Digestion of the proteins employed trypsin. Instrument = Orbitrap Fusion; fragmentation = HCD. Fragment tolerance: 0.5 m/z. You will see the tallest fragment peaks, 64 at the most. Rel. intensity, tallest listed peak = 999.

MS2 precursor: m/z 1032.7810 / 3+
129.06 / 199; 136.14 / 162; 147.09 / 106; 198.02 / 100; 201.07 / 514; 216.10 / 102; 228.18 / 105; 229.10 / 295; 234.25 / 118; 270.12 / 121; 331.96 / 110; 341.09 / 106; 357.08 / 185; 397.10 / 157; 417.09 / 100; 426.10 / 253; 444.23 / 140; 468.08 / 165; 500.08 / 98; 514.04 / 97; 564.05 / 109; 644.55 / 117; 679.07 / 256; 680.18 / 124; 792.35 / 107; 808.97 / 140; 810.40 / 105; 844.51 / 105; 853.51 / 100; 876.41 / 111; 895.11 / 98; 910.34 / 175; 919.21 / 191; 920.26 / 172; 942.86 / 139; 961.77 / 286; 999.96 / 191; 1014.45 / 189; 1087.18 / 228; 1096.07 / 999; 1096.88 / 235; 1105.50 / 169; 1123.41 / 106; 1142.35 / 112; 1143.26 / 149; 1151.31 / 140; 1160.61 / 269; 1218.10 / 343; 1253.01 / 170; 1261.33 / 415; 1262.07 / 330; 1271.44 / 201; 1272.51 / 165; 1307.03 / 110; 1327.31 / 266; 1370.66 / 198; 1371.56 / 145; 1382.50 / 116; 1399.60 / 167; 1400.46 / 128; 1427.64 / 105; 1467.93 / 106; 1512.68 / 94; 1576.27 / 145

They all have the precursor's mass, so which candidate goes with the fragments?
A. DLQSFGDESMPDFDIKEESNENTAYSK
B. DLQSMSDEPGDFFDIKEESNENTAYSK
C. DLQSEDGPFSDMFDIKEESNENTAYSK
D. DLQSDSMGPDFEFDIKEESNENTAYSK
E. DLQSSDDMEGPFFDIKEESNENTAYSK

B
Count the b and y ions that match: 14 for A, 19 for B, 15 for C, 15 for D and 15 for E.

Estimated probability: 0.99
Labelled peaks: y1 (147.09) | y2 (234.25) | y3 (397.10) | y4 (468.08) | y10 (1142.35) | y11 (1271.44) | y12 (1399.60) | y13 (1512.68) | y16++ (961.77) | y19++ (1096.07) | y20++ (1160.61) | y21++ (1218.10) | y22++ (1261.33) | y23++ (1327.31) | y24++ (1370.66) | b2 (229.10) | b3 (357.08) | b4 (444.23) | b20++ (1143.26) | y1-H2O (129.06) | y2-H2O (216.10) | y12-NH3 (1382.50) | b4-H2O (426.10) | a2 (201.07) | Y immonium (136.14) | y11 isotope (1272.51) | y12 isotope (1400.46)